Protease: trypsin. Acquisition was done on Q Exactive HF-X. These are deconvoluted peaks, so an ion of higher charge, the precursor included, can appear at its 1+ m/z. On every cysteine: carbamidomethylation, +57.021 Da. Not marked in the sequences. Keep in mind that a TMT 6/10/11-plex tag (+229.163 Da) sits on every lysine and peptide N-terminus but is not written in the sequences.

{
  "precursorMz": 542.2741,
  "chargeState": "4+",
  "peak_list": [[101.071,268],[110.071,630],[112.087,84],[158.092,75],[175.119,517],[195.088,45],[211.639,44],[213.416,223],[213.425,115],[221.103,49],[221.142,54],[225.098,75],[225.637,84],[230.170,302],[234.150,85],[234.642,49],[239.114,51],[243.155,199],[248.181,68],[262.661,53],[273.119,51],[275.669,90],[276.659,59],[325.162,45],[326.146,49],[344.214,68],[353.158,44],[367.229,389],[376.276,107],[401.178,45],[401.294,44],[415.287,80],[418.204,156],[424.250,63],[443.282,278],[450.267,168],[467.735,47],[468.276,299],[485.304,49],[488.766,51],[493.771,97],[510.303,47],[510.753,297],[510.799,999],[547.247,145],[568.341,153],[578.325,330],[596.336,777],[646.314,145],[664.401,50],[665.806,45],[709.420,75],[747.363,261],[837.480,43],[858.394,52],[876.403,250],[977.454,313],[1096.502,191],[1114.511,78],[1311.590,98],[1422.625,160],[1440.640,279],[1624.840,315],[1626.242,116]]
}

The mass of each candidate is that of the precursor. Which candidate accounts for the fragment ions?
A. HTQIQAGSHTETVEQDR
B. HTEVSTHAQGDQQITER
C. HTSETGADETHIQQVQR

A, peptide HTQIQAGSHTETVEQDR. Count of matched b and y ions: 14 for A, 4 for B and 4 for C.

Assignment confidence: 0.99
Identified fragments: imm Q (101.071); imm H (110.071); imm R-NH3 (112.087); y1-NH3 (158.092); y1 (175.119); internal HT-H2O (221.103); internal SH (225.098); b2-H2O++ (225.637); whole tag (230.170); b2++ (234.642); internal HT (239.114); y2-NH3 (273.119); internal SHT (326.146); internal AGSH (353.158); b1 (367.229); y3-NH3 (401.178); y3 (418.204); b2-H2O (450.267); b2 (468.276); y4 (547.247); a3 (568.341); b3-H2O (578.325); b3 (596.336); y5 (646.314); b4 (709.420); y6 (747.363); b5 (837.480); y7-H2O (858.394); y7 (876.403); y8 (977.454); y9-H2O (1096.502); y9 (1114.511); y12-H2O (1311.590); y13-NH3 (1440.640)